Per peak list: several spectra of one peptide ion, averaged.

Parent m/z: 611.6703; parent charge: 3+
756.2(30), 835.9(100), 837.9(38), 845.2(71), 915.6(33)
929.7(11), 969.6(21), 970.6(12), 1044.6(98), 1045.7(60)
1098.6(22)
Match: [iTRAQ8plex]-GYVSEEEAGK[iTRAQ8plex]R
Confidence in the match: 60%
Peak assignments: 969.6 (b6), 970.6 (b6+i), 1098.6 (b7)

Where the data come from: The analysed material came from Arabidopsis thaliana. The fragments were produced by CID. Expect fragment mass errors of up to 0.5 m/z.